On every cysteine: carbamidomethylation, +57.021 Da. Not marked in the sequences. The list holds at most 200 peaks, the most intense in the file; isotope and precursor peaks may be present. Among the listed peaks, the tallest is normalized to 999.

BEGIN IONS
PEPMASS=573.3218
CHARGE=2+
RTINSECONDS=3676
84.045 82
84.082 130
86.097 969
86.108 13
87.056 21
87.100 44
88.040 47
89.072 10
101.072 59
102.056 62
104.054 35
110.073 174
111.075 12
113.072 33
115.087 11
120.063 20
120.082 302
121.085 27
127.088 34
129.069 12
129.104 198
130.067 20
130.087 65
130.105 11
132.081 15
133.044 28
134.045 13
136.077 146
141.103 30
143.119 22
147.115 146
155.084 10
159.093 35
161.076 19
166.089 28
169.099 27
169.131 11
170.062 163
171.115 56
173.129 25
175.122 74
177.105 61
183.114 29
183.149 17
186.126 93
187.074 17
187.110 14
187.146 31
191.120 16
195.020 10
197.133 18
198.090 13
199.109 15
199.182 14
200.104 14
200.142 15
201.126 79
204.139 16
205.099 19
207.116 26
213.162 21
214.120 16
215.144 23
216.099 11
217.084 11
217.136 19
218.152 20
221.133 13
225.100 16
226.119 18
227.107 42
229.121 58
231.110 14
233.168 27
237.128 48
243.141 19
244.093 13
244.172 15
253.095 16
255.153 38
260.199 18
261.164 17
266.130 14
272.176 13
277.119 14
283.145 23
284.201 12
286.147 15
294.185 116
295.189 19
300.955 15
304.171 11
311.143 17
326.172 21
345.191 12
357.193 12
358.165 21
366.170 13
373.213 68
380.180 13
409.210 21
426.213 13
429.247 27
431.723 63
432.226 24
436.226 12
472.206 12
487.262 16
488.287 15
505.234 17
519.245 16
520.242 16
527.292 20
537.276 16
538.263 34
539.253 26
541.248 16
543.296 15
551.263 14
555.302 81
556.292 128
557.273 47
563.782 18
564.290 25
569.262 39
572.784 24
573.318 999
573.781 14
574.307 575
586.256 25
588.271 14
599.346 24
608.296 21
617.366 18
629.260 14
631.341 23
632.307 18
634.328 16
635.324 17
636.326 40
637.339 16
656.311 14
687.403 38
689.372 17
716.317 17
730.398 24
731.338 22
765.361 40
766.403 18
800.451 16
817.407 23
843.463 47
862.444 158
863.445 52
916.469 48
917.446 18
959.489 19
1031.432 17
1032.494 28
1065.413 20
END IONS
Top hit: IGIPEVQDFK
Confidence in the match: medium, 80%
Competing matches: none in contention
Precursor neutral mass: 1144.629 Da
Assignments:
- E-H2O immonium, 84.045
- K-NH3 immonium, 84.082
- L/I immonium, 86.097
- L/I immonium iso1, 87.100
- D immonium, 88.040
- Q immonium, 101.072
- E immonium, 102.056
- F immonium, 120.082
- F immonium iso1, 121.085
- y1-H2O, 129.104
- y1-NH3, 130.087
- y1-H2O iso1, 130.105
- a2, 143.119
- y1, 147.115
- b2, 171.115
- b3, 284.201
- y2, 294.185
- y2 iso1, 295.189
- internal PEV, 326.172
- y3, 409.210
- y7^2, 431.723
- y7^2 iso1, 432.226
- internal EVQD, 472.206
- y4-NH3, 520.242
- y4, 537.276
- internal PEVQD, 569.262
- p^2, 573.318
- y7, 862.444
- y7 iso1, 863.445

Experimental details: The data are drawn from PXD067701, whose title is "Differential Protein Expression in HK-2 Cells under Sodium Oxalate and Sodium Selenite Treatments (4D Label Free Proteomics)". The sample was sourced from Homo sapiens. Sample conditions: strain: HK-2; material: cells. The peptides result from digestion with trypsin. The instrument was Q Exactive, and the fragmentation method was HCD.